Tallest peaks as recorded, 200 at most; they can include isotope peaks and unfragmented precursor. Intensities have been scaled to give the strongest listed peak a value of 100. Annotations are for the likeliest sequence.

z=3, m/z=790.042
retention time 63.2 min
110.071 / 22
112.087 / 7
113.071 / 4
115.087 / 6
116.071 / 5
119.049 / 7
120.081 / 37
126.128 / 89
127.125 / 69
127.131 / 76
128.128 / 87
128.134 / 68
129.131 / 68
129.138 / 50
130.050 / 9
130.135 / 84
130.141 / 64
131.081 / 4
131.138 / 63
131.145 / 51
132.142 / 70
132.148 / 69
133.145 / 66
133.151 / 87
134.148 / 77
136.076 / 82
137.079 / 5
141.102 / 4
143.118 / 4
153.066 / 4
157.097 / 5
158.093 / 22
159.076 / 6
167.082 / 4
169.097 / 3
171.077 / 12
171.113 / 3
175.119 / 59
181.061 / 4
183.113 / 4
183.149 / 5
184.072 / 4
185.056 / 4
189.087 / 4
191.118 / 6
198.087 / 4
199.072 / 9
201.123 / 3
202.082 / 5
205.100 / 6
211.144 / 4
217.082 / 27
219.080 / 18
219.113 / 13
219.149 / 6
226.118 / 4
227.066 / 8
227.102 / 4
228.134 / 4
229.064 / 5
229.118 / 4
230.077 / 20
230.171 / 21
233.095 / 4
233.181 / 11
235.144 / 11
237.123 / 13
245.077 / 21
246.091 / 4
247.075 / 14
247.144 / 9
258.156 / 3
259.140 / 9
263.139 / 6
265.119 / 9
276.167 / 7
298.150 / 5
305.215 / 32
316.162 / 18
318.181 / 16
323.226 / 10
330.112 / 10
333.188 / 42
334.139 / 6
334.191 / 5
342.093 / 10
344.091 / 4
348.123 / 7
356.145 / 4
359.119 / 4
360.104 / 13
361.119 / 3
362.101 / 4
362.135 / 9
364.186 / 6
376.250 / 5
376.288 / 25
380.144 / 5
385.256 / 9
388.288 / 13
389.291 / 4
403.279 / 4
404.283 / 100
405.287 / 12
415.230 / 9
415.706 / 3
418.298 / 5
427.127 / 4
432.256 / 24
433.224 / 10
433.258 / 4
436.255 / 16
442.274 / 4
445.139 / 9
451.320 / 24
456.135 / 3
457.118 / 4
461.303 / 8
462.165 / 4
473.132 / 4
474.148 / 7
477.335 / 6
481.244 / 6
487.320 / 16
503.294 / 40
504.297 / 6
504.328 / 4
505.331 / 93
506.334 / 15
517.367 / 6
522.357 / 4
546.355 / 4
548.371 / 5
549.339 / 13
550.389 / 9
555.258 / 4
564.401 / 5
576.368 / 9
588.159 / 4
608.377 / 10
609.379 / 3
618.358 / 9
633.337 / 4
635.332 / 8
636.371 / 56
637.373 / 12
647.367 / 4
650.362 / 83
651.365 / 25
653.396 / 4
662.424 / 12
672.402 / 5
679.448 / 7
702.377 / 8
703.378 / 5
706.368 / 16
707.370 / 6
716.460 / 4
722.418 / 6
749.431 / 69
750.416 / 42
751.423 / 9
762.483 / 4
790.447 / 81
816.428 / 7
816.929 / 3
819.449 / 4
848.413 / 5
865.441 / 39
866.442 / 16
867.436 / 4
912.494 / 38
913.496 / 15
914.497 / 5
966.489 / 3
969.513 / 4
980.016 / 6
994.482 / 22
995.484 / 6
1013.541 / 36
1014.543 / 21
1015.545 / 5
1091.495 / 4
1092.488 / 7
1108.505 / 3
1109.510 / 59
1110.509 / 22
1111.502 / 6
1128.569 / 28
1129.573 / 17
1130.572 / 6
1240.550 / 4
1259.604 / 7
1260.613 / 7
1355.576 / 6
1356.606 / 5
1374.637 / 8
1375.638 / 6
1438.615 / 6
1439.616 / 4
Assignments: y1 +R 175.119; y2 +T 276.167; y3 +G 333.188; y4 +V 432.256; y5 +A 503.294; y6 +F 650.362; y7 +V 749.431; y8 +Y 912.494; y9 +T 1013.541; y10 +D 1128.569; y11 +M 1259.604; y12 +D 1374.637; b1 +(+304.21)-V 404.283; b2 +T 505.331; b3 +M 636.371; b4 +N 750.416; b5 +D 865.441; b6 +E 994.482; b7 +D 1109.510; b8 +M 1240.550; b9 +D 1355.576; y1-17 158.093; y2-18 258.156; y2-17 259.140; y3-17 316.162; y4-17 415.230; y6-17 633.337; b2-18 487.320; b3-18 618.358; b5-17 848.413; b7-18 1091.495; b7-17 1092.488; b10-18 1438.615; a1 376.288; a2 477.335; a3 608.377; a4 722.418; a6 966.489; internal GT-28 131.081; internal AV-28 143.118; internal VG 157.097; internal GT 159.076; internal AV 171.113; internal DT-28 189.087; internal FA-28 191.118; internal DT-18 199.072; internal ND-28 202.082; internal TM-28 205.100; internal DT 217.082; internal DM-28 219.080; internal FA 219.113; internal VF-28 219.149; internal DE-18 227.066; internal AVG 228.134; internal ND 230.077; internal TM 233.095; internal YV-28 235.144; internal TY-28 237.123; internal DE 245.077; internal MN 246.091; internal DM 247.075; internal VF 247.144; internal YV 263.139; internal TY 265.119; internal VFA 318.181; internal MDT-18 330.112; internal DED-18 342.093; internal MDT 348.123; internal NDE 359.119; internal DED 360.104; internal MND 361.119; internal DMD 362.101; internal DTY-18 362.135; internal TYV 364.186; internal DTY 380.144; internal TMND 462.165; internal NDED 474.148; internal YVFA 481.244; imm(R-17) 112.087; imm(F) 120.081; imm(Y) 136.076; intact tag 305.215; tag reporter 126.128; tag reporter 127.125; tag reporter 127.131; tag reporter 128.128; tag reporter 128.134; tag reporter 129.131; tag reporter 129.138; tag reporter 130.135; tag reporter 130.141; tag reporter 131.138; tag reporter 131.145; tag reporter 132.142; tag reporter 132.148; tag reporter 133.145; tag reporter 133.151; tag reporter 134.148; imm(Y) 13C 137.079; y3 13C 334.191; b1 13C 405.287; y4 13C 433.258; y5 13C 504.297; b2 13C 506.334; a3 13C 609.379; b3 13C 637.373; y6 13C 651.365; b4 13C 751.423; b5 13C 866.442; y8 13C 913.496; y8 13C2 914.497; b6 13C 995.484; y9 13C 1014.543; y9 13C2 1015.545; b7 13C 1110.509; b7 13C2 1111.502; y10 13C 1129.573; y10 13C2 1130.572; y11 13C 1260.613; y12 13C 1375.638; b10-18 13C 1439.616
Suggested sequence: (+304.21)-VTMNDEDMDTYVFAVGTR
Estimated probability: 0.99
Theoretical neutral mass: 2367.1047 Da; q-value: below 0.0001; Protein's organism: Homo sapiens; Order not shown by the fragments: none

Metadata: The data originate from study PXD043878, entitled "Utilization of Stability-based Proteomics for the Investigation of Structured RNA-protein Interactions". The sample was obtained from Homo sapiens. Sample details: strain: LNCaP; material: nuclear lysate. The digest was prepared with trypsin. Instrument: Orbitrap Exploris 480, HCD.